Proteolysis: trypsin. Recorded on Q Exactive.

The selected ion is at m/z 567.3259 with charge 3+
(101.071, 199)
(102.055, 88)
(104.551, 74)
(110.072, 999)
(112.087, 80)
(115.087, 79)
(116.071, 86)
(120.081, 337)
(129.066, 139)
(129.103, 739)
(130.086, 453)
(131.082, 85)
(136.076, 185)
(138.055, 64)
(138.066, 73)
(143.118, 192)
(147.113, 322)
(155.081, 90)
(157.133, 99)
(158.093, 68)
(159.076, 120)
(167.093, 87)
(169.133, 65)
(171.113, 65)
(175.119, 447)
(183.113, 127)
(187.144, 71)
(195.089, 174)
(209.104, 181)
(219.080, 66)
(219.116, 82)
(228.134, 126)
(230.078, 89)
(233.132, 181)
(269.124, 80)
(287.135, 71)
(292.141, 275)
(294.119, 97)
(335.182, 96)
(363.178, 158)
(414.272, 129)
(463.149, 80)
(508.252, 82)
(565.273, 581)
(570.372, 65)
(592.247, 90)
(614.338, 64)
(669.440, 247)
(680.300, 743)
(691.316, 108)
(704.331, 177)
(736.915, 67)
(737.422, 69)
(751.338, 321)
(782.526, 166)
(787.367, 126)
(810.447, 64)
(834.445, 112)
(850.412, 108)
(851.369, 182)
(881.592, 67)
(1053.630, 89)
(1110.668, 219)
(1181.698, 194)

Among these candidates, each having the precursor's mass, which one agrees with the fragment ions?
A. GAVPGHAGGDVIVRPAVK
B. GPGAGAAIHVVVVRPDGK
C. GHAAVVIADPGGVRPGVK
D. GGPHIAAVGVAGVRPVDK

GAVPGHAGGDVIVRPAVK, option A.

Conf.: 99%
Explained peaks:
101.07 → a2
110.07 → immonium H
112.09 → immonium R-NH3
129.07 → b2
129.10 → y1-H2O
130.09 → y1-NH3
147.11 → y1
228.13 → b3
230.08 → internal GGD
292.14 → internal PGH
363.18 → internal PGHA
414.27 → y4
570.37 → y5
669.44 → y6
736.92 → y15++
737.42 → y15++ isotope
782.53 → y7
881.59 → y8
1053.63 → y10
1110.67 → y11
1181.70 → y12
Probably mixed in: LKDM[Oxidation]EAM[Oxidation]VADGGFER (3+, m/z 567.59): y1 175.12, y4 508.25, y5 565.27, y6 680.30, b6 704.33, y7 751.34, b7 851.37